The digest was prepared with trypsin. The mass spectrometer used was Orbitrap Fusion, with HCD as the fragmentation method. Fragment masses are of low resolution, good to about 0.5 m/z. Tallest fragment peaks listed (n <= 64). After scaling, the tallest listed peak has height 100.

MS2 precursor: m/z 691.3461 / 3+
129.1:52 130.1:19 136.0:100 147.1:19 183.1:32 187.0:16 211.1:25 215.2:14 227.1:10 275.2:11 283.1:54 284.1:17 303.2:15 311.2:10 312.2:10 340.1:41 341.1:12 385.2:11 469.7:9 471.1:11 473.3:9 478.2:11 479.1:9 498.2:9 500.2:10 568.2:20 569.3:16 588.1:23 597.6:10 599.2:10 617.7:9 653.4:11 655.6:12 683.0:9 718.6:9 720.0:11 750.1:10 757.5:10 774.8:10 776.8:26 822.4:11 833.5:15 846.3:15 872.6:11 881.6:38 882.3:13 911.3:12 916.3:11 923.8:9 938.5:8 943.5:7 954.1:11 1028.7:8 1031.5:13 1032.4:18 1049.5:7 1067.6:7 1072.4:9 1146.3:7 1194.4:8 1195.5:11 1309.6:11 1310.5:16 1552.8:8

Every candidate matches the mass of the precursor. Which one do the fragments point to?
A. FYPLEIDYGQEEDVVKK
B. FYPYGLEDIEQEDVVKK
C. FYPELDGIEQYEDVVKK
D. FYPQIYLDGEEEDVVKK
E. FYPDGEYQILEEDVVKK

A (FYPLEIDYGQEEDVVKK). For the b and y ions, the match counts are 13 for A, 6 for B, 8 for C, 8 for D and 9 for E.

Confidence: confident
Annotated peaks:
| m/z | ion |
|---|---|
| 147.1 | y1 |
| 275.2 | y2 |
| 473.3 | y4 |
| 846.3 | y7 |
| 1031.5 | y9 |
| 1194.4 | y10 |
| 597.6 | y10²⁺ |
| 1309.6 | y11 |
| 655.6 | y11²⁺ |
| 776.8 | y13²⁺ |
| 881.6 | y15²⁺ |
| 311.2 | b2 |
| 129.1 | y1-H2O |
| 872.6 | y15-H2O²⁺ |
| 283.1 | a2 |
| 588.1 | y5 or y15³⁺ |
| 136.0 | immonium Y |